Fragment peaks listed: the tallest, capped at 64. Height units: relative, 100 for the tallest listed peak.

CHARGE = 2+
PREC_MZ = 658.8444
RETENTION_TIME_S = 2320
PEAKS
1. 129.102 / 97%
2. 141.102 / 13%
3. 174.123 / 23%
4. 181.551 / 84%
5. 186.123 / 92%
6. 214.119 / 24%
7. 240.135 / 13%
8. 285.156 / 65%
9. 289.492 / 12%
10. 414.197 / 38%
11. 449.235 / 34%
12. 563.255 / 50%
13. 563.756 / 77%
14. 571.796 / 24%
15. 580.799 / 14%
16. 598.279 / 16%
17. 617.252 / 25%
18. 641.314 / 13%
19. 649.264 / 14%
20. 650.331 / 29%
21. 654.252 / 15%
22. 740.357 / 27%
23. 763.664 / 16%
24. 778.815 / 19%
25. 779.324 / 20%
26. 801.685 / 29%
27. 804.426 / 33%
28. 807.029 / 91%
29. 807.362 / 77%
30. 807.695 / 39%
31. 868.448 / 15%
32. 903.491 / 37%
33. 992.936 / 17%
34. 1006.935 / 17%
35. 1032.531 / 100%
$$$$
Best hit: [+57.0215]-VQEVQQVSTNK
Confidence: 90%
Modified residues: carbamidomethylation on the N-terminus
Chemical formula: C54H93N17O21
Matched intensity: 37%
Bonds covered: 5 of 10
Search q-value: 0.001
Organism: Mus musculus
Precursor neutral mass: 1315.674 Da
Explained peaks:
ion	m/z
a1+	129.102
b2+	285.156
b3+	414.197
y4+	449.235
y10-H2O++	571.796
y10++	580.799
prec-NH3++	650.331
y7+	804.426
b7+	868.448
y8+	903.491
y9+	1032.531

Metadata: The origin of the sample is Mus musculus. Experimental condition: strain: immortalized bone-marrow-derived macrophages (iBMDM); material: cells; genotype: wild type; treatment: Pam3CSK4 priming then transfected Kdo2-lipid A (double stimulation); time: 6 h priming then 24 h transfection. Protease: trypsin. Precursors were fragmented using HCD; instrument: LTQ Orbitrap Elite.